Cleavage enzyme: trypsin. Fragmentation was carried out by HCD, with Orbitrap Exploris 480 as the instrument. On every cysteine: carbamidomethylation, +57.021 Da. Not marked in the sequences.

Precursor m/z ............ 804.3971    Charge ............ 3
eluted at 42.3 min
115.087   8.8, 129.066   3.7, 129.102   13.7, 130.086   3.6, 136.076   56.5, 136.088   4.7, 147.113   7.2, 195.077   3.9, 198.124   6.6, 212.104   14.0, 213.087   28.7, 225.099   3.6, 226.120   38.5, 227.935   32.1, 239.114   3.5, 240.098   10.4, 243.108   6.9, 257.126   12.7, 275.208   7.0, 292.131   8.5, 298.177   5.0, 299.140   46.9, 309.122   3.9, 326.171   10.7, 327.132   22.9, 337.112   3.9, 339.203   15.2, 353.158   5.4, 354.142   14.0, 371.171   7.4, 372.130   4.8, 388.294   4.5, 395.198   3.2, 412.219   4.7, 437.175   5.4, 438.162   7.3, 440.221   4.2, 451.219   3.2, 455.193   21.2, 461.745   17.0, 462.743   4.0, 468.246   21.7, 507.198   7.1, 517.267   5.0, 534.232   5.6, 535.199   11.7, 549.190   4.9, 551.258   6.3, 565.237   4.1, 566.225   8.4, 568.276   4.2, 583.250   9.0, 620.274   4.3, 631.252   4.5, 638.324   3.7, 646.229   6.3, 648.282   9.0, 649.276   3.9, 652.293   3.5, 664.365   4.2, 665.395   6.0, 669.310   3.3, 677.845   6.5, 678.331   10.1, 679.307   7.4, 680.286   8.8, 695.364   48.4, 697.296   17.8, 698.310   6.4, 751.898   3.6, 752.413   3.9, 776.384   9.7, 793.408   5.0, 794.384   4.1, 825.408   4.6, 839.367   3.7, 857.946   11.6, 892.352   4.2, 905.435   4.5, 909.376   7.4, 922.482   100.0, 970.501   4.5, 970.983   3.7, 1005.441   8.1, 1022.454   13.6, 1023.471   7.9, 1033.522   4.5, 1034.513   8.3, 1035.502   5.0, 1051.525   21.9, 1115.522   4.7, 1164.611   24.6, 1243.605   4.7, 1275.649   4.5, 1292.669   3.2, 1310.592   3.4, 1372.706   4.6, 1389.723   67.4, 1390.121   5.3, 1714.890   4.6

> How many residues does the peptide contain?
19 residues in total.

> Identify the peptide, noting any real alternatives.
- YYQQNPDIPQLEPCNYLKK, 99%

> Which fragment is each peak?
129.10 y1-H2O
130.09 y1-NH3
136.08 imm. Y
147.11 y1
198.12 PQ-CO internal
212.10 NP internal
213.09 PD internal
226.12 PQ internal
243.11 QN internal
257.13 QQ internal
275.21 y2
292.13 YQ internal
299.14 a2
309.12 b2-H2O
326.17 PDI internal
327.13 b2
339.20 IPQ internal
371.17 QQN internal
388.29 y3
438.16 b3-NH3
455.19 b3
461.75 y7++
468.25 PQLE internal
517.27 y8-H2O++
534.23 YQQN internal
535.20 PCNY internal
565.24 b4-H2O
566.23 b4-NH3
583.25 b4
638.32 y10-NH3++
648.28 PCNYL internal
664.37 PDIPQL internal
665.40 y5
695.36 y11++
697.30 b5
751.90 y12++
857.95 y14++
892.35 b7-NH3
909.38 b7
922.48 y7
1005.44 b8-NH3
1022.45 b8
1033.52 y8-H2O
1051.53 y8
1164.61 y9
1275.65 y10-NH3
1292.67 y10
1372.71 y11-NH3
1389.72 y11
1714.89 y14

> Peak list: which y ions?
y1, y2, y3, y5, y7, y8, y9, y10, y11, y12 and y14.